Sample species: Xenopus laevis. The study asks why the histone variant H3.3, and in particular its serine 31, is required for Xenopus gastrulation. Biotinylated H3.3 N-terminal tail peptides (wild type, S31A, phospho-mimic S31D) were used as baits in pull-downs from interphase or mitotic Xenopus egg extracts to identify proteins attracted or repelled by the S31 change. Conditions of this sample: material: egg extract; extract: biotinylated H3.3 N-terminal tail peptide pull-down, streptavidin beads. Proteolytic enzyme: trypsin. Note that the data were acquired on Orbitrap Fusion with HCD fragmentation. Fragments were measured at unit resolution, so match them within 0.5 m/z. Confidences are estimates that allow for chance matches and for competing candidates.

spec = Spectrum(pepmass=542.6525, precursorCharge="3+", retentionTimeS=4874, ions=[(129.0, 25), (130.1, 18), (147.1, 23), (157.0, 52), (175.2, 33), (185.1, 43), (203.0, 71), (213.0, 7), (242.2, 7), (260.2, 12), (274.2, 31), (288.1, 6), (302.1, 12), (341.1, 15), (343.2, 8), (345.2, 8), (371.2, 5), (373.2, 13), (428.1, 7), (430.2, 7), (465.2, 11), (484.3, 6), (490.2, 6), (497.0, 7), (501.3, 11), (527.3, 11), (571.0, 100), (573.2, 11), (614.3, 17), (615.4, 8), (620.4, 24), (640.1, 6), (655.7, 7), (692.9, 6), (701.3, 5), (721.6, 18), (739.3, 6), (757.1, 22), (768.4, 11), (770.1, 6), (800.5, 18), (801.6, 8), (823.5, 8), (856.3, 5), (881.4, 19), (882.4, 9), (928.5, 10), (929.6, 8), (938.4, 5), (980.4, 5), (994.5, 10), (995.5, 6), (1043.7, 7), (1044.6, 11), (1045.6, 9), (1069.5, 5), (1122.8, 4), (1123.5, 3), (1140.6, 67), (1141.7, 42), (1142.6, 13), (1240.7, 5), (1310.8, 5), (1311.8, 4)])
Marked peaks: y1-H2O 129.0, y1 147.1, a2 157.0, b2 185.1, y2-H2O 242.2, y2 260.2, a3 288.1, y3 373.2, y7^2+ 465.2, y4-NH3 484.3, y4 501.3, y9^2+ 571.0, y5 614.3, y5 13C 615.4, y10^2+ 620.4, y12^2+ 721.6, y13^2+ 757.1, y6 800.5, y6 13C 801.6, y7 928.5, b9-H2O 994.5, y8 1043.7, y9 1140.6, y9 13C 1141.7, y11 1310.8, y11 13C 1311.8
Best match: LAMAVPDKWIQILK (99%)
Modifications: none
Molecular formula: C77H128N18O18S
Monoisotopic mass: 1624.9375 Da
Matched intensity: 58%
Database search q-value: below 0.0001